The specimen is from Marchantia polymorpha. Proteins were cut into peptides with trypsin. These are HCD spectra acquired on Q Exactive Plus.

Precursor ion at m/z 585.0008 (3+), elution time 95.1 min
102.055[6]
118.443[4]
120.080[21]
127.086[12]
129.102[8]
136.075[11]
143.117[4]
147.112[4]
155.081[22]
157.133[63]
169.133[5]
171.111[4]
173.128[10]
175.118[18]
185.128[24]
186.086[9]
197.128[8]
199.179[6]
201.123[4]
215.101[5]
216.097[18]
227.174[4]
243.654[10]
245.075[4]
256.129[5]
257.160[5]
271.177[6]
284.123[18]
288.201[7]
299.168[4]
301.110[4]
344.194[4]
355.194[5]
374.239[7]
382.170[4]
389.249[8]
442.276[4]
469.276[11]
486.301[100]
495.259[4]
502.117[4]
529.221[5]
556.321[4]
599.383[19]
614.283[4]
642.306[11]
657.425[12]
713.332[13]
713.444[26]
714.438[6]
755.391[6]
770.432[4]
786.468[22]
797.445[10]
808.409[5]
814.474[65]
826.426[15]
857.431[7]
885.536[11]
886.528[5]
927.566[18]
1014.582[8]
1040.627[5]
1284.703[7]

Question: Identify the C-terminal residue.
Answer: R = arginine.

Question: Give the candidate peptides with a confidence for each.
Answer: {"ALGGAVDELITNLPTLR": "high"}

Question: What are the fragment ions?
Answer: y1 = 175.118, y2 = 288.201, y3 = 389.249, y4 = 486.301, y4^2 = 243.654, y5 = 599.383, y7 = 814.474, y8 = 927.566, y11 = 1284.703, b2 = 185.128, b4 = 299.168, b6 = 469.276, b9 = 826.426, y2-17 = 271.177, y7-17 = 797.445, b9-18 = 808.409, a2 = 157.133, internal LG-28 = 143.117, internal LG = 171.111, internal GGA = 186.086, internal LI-28 = 199.179, internal VD = 215.101, internal TN = 216.097, internal LI = 227.174, internal DE = 245.075, E immonium = 102.055

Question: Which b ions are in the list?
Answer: b2, b4, b6 and b9.